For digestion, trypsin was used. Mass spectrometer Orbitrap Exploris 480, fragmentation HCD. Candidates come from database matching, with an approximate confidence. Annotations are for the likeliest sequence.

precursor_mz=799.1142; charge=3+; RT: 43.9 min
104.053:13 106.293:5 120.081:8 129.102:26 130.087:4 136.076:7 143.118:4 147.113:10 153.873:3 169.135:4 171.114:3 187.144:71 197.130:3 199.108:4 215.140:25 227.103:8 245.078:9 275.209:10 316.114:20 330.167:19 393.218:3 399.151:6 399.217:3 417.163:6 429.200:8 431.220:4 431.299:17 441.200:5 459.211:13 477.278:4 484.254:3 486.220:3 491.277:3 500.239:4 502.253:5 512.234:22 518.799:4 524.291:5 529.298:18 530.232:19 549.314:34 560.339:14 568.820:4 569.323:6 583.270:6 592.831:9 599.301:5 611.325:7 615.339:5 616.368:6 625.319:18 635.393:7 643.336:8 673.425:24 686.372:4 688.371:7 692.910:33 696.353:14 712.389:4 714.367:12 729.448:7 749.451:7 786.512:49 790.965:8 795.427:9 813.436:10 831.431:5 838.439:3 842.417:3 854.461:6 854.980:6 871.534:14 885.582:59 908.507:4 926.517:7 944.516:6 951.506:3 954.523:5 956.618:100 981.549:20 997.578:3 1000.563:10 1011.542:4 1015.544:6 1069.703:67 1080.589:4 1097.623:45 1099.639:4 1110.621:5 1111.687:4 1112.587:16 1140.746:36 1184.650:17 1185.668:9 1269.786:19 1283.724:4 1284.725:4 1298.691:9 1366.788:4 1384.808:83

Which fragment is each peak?
147.11 (y1); 187.14 (y3²⁺); 616.37 (y5); 729.45 (y6); 871.53 (y8); 1000.56 (y9); 1097.62 (y10); 549.31 (y10²⁺); 1184.65 (y11); 592.83 (y11²⁺); 1283.72 (y12); 688.37 (b6); 393.22 (b7²⁺); 981.55 (b9); 491.28 (b9²⁺); 1112.59 (b10); 1298.69 (b12); 129.10 (y1-H2O); 130.09 (y1-NH3); 1080.59 (y10-NH3); 1011.54 (y19-NH3²⁺); 524.29 (int(PPVMV)); 611.33 (int(PPVMVS)); 104.05 (immonium M); 1284.73 (y12 isotope)

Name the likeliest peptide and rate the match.
VKEIMSPPVMVSPEAALNELIK (0.90)
Likely co-fragmented peptide: TIDEALAVLLEGVKK (2+, m/z 799.98): 215.14 (b2); 275.21 (y2); 330.17 (b3); 431.30 (y4); 459.21 (b4); 560.34 (y5); 643.34 (b6); 673.43 (y6); 714.37 (b7); 786.51 (y7); 813.44 (b8); 885.58 (y8); 926.52 (b9); 956.62 (y9); 1069.70 (y10); 1269.79 (y12); 1384.81 (y13)